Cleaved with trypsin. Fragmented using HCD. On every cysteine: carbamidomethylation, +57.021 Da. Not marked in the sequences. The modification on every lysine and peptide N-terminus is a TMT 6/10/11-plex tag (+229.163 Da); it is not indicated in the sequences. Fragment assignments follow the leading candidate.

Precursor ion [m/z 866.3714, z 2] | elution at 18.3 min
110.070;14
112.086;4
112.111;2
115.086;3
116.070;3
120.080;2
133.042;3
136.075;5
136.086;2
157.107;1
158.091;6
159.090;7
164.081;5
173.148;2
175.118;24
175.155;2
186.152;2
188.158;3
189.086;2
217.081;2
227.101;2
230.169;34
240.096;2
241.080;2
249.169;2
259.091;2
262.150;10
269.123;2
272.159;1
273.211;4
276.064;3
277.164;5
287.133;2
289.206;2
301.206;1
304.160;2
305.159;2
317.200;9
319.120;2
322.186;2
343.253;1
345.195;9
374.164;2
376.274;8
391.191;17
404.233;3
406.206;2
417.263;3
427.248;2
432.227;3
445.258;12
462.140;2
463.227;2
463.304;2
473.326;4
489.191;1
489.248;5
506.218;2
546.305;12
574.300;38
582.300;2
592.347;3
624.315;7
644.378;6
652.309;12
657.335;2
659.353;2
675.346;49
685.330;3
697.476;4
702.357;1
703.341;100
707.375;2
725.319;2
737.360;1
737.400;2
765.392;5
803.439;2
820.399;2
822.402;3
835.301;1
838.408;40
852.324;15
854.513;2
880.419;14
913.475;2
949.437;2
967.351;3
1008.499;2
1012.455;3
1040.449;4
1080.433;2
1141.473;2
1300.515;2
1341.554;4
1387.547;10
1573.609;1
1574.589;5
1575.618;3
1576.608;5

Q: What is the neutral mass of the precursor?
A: 1730.728 Da, calculated as (m/z − 1.00728) × 2.

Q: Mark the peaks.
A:
- 175.118: y1 +R
- 304.160: y2 +E
- 391.191: y3 +S
- 506.218: y4 +D
- 852.324: y6 +CW
- 967.351: y7 +D
- 1080.433: y8 +I
- 1300.515: y10 +GY
- 1387.547: y11 +S
- 345.195: b1 +D
- 432.227: b2 +S
- 489.248: b3 +G
- 652.309: b4 +Y
- 765.392: b5 +I
- 880.419: b6 +D
- 1040.449: b7 +C
- 1341.554: b9 +WD
- 157.107: y1-H2O
- 158.091: y1-NH3
- 287.133: y2-NH3
- 374.164: y3-NH3
- 489.191: y4-NH3
- 835.301: y6-NH3
- 317.200: a1
- 404.233: a2
- 624.315: a4
- 737.400: a5
- 1012.455: a7
- 462.140: int DCW
- 112.086: imm. R-NH3
- 133.042: imm. C(cam)
- 136.075: imm. Y
- 159.090: imm. W
- 230.169: intact tag

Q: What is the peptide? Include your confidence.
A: {"DSGYIDCWDSER": "high"}

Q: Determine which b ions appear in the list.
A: b1, b2, b3, b4, b5, b6, b7 and b9.

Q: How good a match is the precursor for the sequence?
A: We calculate m/z 866.3777, so the error is -7.3 ppm.